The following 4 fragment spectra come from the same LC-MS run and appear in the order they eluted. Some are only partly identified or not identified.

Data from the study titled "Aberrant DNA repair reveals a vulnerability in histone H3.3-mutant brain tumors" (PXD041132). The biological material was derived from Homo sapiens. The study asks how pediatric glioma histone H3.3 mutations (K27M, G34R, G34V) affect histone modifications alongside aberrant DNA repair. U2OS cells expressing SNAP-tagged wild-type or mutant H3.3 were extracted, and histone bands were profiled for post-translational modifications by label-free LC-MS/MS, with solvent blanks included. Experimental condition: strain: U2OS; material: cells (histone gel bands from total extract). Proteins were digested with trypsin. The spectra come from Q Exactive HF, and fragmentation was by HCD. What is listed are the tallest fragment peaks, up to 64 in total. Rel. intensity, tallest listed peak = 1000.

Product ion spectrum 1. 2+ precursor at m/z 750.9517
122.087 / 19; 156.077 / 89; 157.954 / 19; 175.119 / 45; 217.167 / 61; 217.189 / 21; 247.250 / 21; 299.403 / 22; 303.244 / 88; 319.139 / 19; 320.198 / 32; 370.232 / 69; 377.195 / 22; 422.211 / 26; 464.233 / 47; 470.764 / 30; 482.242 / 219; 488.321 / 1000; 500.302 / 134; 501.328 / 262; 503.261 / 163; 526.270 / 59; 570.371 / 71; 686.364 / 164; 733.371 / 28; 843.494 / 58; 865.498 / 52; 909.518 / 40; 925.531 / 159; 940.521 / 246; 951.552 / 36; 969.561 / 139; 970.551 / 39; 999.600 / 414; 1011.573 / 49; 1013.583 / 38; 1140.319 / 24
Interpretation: not identified

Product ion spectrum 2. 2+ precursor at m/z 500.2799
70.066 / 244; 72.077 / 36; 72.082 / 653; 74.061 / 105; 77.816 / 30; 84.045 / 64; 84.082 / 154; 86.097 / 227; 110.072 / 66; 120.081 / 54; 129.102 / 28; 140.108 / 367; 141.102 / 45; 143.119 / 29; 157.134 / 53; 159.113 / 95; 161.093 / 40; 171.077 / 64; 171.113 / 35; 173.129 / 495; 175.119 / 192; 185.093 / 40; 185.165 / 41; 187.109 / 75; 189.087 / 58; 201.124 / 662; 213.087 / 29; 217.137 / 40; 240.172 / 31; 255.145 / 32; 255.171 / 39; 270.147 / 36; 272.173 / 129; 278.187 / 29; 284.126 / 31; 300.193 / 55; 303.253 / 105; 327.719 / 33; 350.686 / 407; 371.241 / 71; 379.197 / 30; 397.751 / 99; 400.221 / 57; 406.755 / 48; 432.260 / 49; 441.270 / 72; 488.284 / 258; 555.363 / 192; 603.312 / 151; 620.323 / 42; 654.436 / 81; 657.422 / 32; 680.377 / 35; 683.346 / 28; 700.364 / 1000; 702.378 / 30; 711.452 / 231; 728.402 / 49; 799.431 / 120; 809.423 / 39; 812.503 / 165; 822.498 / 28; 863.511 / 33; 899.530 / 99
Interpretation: SLVPDALER, probability 60%
Marked peaks: P immonium (70.066), V immonium (72.082), E-H2O immonium (84.045), L/I immonium (86.097), a(2) (173.129), y(1) (175.119), PD-CO internal (185.093), b(2) (201.124), PD internal (213.087), PDA internal (284.126), b(3) (300.193), y(6)^2+ (350.686), y(7)^2+ (400.221), y(4) (488.284), y(5) (603.312), y(6) (700.364), y(7) (799.431)

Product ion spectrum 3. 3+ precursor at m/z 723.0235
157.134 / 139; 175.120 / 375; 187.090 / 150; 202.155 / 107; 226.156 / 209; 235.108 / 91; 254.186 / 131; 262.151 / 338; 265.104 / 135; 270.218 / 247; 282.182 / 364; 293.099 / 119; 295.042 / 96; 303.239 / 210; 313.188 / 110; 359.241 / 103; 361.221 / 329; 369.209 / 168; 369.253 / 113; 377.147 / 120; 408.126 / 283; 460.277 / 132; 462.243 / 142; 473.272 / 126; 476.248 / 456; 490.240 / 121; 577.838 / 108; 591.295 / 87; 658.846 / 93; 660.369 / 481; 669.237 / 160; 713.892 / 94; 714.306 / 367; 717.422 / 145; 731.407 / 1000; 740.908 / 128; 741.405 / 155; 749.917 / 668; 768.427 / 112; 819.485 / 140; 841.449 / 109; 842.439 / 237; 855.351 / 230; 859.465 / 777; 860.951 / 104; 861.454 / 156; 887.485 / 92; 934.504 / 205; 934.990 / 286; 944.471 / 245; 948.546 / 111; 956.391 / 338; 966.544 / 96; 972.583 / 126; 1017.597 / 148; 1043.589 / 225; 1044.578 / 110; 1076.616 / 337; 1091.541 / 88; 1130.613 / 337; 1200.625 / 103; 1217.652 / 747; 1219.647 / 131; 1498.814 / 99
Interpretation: unidentified

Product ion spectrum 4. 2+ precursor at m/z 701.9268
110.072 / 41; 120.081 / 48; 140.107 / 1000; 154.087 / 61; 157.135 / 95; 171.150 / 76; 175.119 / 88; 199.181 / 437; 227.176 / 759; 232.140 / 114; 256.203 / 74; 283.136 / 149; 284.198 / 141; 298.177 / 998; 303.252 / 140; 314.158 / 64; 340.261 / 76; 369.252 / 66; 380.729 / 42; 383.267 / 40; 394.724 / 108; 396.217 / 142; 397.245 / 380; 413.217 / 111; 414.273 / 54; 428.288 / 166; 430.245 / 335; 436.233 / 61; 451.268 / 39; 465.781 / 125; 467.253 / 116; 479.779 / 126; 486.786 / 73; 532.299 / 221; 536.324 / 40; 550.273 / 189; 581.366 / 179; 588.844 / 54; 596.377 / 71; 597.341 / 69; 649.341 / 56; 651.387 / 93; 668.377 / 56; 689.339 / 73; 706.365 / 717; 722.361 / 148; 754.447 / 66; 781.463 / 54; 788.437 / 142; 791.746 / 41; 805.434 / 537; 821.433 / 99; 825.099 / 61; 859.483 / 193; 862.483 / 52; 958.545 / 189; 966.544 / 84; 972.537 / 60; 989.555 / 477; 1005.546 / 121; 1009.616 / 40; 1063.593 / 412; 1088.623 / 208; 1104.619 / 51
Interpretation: unassigned